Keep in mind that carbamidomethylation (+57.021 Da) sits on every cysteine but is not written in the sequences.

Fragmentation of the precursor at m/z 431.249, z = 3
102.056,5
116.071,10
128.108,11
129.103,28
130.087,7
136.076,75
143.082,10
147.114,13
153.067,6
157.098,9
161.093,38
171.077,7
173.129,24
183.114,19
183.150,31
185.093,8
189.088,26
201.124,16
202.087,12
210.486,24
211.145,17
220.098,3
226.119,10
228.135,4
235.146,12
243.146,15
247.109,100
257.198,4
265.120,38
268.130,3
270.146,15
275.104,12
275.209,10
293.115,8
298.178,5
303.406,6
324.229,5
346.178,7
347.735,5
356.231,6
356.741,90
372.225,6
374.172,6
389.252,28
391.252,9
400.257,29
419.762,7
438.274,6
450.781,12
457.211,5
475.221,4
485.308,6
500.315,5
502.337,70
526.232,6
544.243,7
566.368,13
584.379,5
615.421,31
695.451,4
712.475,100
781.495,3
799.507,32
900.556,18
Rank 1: EYVTSPIINKK (confident, 99%)
PTMs: none
Formula: C59H98N14O18
Intensity explained: 77%
Cleavages seen: 9 of 10
Protein match: ATP synthase subunit O, mitochondrial (ATPsynO, Q24439)
Residues: 72-82
Taxon: Drosophila melanogaster
Residues whose order the peaks leave open: E1-Y2
What each peak is:
102.056	a1
129.103	y1-H2O
130.087	y1-NH3
136.076	immonium Y
147.114	y1
157.098	internal-SP-CO
161.093	internal-TS-CO
171.077	internal-TS-H2O
173.129	internal-VT-CO
183.114	internal-VT-H2O
183.150	internal-PI-CO
185.093	internal-SP
189.088	internal-TS
201.124	internal-VT
211.145	internal-PI
228.135	internal-IN
243.146	internal-NK
257.198	y2-H2O
265.120	a2
275.104	b2-H2O
275.209	y2
293.115	b2
298.178	internal-SPI
324.229	internal-PII
356.231	internal-INK
356.741	y6²⁺
372.225	y3-NH3
374.172	b3-H2O
389.252	y3
391.252	y7-H2O²⁺
400.257	y7²⁺
438.274	internal-PIIN
450.781	y8²⁺
475.221	b4-H2O
485.308	y4-NH3
500.315	y9²⁺
502.337	y4
566.368	internal-PIINK
615.421	y5
695.451	y6-NH3
712.475	y6
781.495	y7-H2O
799.507	y7
900.556	y8

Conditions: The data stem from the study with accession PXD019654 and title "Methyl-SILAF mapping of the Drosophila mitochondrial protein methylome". The analysed material came from Drosophila melanogaster. Proteolysis: trypsin. The method of fragmentation was HCD.